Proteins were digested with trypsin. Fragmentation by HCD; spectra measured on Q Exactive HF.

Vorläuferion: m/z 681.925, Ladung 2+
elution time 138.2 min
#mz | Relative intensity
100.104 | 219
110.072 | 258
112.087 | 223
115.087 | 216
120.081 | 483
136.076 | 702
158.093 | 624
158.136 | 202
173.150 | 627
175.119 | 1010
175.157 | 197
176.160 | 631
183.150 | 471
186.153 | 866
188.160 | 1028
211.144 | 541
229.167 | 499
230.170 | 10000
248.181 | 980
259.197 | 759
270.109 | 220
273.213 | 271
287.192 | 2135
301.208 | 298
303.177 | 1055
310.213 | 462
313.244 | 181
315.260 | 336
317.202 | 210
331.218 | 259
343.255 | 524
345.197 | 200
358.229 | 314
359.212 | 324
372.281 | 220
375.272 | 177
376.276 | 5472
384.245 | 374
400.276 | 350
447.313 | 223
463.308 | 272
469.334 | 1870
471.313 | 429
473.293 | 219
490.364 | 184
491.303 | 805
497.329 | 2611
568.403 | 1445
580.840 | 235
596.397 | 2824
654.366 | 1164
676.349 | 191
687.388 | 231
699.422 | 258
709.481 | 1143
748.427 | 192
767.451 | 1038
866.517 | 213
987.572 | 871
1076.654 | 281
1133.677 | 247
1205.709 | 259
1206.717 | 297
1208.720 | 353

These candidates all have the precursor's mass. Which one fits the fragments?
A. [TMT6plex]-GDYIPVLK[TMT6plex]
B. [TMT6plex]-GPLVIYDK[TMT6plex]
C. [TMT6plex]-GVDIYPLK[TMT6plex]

[TMT6plex]-GPLVIYDK[TMT6plex], choice B. Matched fragment ions of the b and y series: 4 for A, 12 for B and 4 for C.

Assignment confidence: confident
Ion assignments: 376.276: y1, 491.303: y2, 654.366: y3, 767.451: y4, 866.517: y5, 1076.654: y7, 287.192: b1, 384.245: b2, 497.329: b3, 596.397: b4, 709.481: b5, 987.572: b7, 473.293: y2-H2O, 259.197: a1, 469.334: a3, 568.403: a4, 183.150: internal-PL-CO, 211.144: internal-PL, 310.213: internal-PLV, 136.076: Y immonium, 230.170: intact tag